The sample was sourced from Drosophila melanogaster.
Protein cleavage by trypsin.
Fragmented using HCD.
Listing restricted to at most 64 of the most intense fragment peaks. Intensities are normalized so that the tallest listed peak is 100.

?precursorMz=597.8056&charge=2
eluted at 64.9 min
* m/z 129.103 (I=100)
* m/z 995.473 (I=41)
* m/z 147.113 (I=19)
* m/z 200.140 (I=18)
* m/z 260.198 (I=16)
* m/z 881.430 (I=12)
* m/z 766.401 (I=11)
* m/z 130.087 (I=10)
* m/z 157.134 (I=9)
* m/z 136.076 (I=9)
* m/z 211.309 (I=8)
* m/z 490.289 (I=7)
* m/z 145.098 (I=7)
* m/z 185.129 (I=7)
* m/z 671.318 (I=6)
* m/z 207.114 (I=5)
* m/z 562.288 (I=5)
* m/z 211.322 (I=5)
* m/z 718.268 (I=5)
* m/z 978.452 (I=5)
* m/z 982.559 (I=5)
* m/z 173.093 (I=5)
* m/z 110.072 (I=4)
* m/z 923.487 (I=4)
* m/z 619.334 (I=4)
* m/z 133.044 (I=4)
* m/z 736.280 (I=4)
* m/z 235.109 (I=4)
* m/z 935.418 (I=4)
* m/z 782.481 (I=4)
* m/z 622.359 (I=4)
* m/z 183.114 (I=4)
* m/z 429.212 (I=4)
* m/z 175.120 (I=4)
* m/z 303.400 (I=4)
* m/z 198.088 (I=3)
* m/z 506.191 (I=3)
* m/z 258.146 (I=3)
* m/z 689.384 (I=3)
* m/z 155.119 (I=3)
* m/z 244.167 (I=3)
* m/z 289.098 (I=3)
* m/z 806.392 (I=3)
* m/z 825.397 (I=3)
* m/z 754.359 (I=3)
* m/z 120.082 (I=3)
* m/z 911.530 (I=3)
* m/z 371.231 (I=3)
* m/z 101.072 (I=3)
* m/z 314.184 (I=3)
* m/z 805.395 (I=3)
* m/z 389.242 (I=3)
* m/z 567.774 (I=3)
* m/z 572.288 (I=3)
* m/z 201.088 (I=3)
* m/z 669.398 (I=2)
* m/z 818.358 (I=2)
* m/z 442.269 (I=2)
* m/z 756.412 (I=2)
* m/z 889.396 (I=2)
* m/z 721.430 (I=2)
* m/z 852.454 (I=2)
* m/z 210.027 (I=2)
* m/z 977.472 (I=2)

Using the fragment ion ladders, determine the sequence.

Neutral precursor mass: 1193.597 Da, from m/z 597.8056 at charge 2+.

y ladder (C-terminus first), start = water + proton (19.018):
y1 147.113: +128.095 = K
y2 260.198: +113.085 = L/I
y3 389.242: +129.044 = E
y4 490.289: +101.047 = T
y5 619.334: +129.045 = E
y6 766.401: +147.067 = F
y7 881.430: +115.029 = D
y8 995.473: +114.043 = N
How far from the last y ion to MH+? 199.13 = a gap that could be A + K

Beginning at a proton (1.007), read the b ions from the N-terminus:
b2 200.140: +199.133 = a gap that could be A + K
b3 314.184: +114.044 = N
b4 429.212: +115.028 = D
b? 935.418: +506.206 = a gap, left open
Delta (MH+ - H2O - last b): 241.18 = a gap that could be K + L/I

Sequence with mass gaps: (199.133 Da)NDFETELK. I and L are not distinguished.

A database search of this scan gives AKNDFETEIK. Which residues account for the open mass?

The gap of 199.133 is AK, calculated 199.132.
Peptide mass: 1193.593 Da (calculated).

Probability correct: 0.99
Peak annotations: 120.082 (imm F) | 129.103 (y1-H2O) | 130.087 (y1-NH3) | 147.113 (y1) | 183.114 (b2-NH3) | 200.140 (b2) | 260.198 (y2) | 314.184 (b3) | 371.231 (y3-H2O) | 389.242 (y3) | 429.212 (b4) | 490.289 (y4) | 506.191 (int(NDFE)) | 562.288 (y9²⁺) | 619.334 (y5) | 766.401 (y6) | 881.430 (y7) | 935.418 (b8) | 978.452 (y8-NH3) | 995.473 (y8)